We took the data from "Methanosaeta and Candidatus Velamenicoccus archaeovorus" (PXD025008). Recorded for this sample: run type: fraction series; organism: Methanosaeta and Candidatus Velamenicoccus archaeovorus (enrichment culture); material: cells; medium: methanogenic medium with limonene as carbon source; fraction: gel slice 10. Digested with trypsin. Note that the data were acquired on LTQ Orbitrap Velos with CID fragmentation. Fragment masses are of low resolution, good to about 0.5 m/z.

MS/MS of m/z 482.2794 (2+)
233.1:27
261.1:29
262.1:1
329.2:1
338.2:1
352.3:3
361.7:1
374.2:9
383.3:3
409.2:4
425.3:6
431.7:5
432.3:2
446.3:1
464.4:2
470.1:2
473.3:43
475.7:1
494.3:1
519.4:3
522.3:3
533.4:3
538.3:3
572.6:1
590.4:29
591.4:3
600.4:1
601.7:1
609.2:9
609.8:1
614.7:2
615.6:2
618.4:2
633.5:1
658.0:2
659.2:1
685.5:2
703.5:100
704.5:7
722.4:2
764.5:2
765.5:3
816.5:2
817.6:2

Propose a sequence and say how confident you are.
FLLGSVAEK
Posterior probability: 99%
Close rivals: -

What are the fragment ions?
703.5 [y7+], 473.3 [p-H2O++], 261.1 [b2+], 590.4 [y6+], 233.1 [a2+], 374.2 [b3+], 704.5 [y7+ M+1], 591.4 [y6+ M+1], 352.3 [y7++], 533.4 [y5+], 816.5 [y8+]

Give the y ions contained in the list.
y5, y6, y7 and y8.

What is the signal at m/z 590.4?
m/z 590.4 is assigned as y6+, that is, the last 6 residues (GSVAEK), charge 1+.

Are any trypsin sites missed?
No missed sites.

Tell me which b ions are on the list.
b2 and b3.